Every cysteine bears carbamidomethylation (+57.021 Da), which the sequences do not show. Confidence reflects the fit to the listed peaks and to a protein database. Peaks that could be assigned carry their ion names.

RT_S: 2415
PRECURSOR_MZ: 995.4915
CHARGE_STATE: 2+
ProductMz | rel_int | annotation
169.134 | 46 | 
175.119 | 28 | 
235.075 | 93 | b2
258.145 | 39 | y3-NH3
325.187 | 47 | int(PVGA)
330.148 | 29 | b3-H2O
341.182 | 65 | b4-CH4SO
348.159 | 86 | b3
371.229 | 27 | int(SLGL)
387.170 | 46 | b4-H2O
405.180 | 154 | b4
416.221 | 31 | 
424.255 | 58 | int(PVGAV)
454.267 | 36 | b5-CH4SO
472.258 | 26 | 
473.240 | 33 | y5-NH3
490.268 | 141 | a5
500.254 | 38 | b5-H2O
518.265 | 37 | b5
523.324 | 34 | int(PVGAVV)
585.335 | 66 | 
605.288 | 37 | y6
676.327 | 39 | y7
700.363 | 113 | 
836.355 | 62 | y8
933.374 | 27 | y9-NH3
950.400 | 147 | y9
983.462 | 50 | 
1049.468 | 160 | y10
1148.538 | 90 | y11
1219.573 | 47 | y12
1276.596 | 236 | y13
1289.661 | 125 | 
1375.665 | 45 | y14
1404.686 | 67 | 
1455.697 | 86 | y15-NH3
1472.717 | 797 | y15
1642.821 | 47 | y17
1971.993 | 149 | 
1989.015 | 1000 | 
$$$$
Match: M(+15.99)SLGLPVGAVVNCADNTGAK
Confidence: 99%
Modifications: oxidation on M1 | Chemical formula: C82H140N24O29S2 | Precursor error: +1.3 ppm | Matched intensity: 62% | Cleavages seen: 13 of 19 | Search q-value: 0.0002

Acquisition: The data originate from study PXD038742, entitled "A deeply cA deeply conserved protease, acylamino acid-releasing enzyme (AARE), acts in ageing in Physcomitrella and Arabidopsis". Conditions of this sample: organism: Physcomitrella patens. Cleaved with trypsin. Instrument | Q Exactive.